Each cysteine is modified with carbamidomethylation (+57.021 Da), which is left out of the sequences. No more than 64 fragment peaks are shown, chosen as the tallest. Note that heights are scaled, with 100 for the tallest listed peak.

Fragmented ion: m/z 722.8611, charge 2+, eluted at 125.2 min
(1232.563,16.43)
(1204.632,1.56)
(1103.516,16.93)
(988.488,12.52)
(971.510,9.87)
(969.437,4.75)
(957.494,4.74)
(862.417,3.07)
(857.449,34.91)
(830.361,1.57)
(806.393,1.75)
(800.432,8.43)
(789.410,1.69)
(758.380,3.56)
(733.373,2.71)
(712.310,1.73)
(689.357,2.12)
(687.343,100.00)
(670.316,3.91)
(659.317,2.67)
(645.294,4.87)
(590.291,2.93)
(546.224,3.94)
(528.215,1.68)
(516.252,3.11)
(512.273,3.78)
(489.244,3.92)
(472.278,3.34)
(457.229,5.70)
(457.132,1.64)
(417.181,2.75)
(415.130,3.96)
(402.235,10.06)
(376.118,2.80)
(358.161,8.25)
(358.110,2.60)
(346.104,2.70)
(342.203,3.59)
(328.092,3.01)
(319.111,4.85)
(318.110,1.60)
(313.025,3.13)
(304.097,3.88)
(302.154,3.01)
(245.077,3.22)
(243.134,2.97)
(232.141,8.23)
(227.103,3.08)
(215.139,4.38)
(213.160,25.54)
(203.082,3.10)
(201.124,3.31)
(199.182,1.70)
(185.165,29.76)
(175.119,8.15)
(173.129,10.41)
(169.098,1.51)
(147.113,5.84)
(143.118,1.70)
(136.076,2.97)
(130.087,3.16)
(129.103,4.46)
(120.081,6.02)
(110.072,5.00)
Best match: VLQ[Deamidated]DMGLPTGAEGR
Match confidence: very strong
PTMs: deamidation on Q3 | Formula: C60H101N17O22S | Monoisotopic mass: 1443.7028 Da | Bonds covered: 10 of 13 | Protein's organism: Homo sapiens
Assigned peaks: 687.34 y7, 857.45 y9, 185.17 a2, 213.16 b2, 1103.52 y11, 1232.56 y12, 988.49 y10, 800.43 y8, 358.16 internal-LQ[Deamidated]D, 232.14 y2, 175.12 y1, 457.23 b4, 645.29 b6, 215.14 internal-LQ[Deamidated]-CO, 489.24 y5, 670.32 y7-NH3, 304.10 internal-DMG, 342.20 b3, 758.38 b7, 245.08 internal-Q[Deamidated]D, 302.15 internal-MGL, 243.13 internal-LQ[Deamidated], 590.29 y6, 376.12 internal-Q[Deamidated]DM, 417.18 internal-DMGL

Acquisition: The material is from Homo sapiens. Sample conditions: strain: HEK293T; material: cells; method: Q Exactive, data-dependent MS/MS. Protease: trypsin. Fragmented by HCD.